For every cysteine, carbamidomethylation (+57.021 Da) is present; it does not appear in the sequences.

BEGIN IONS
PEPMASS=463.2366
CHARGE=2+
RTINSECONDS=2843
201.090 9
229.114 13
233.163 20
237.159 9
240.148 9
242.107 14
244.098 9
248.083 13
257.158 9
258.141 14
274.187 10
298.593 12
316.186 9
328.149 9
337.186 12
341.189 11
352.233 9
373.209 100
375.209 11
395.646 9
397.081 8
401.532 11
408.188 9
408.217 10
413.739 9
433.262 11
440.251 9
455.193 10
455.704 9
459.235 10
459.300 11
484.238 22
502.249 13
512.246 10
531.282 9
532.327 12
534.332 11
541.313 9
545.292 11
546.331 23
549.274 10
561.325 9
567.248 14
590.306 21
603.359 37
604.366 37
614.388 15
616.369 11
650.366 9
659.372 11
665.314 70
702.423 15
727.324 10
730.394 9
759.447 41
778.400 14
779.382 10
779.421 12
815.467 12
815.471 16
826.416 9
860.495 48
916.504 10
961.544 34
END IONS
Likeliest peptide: FIYEPEK
P(correct): 95%
Close rivals: none close
PTMs: none
Bond coverage: 4 of 6
Source protein: Endoplasmic reticulum transmembrane helix translocase (cta4, O14072)
Location: 134-140
Precursor neutral mass: 924.459 Da
Marked peaks: y3 373.209 | y5 665.314 | y4-H2O 484.238 | a2 233.163 | y6 778.400 | y2-H2O 258.141 | y4 502.249

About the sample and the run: The biological source of the sample is Schizosaccharomyces pombe 927. Experimental condition: material: mitochondria; extract: anti-cMyc immunoprecipitate. Enzyme used for proteolysis: trypsin. The instrument used was timsTOF Pro.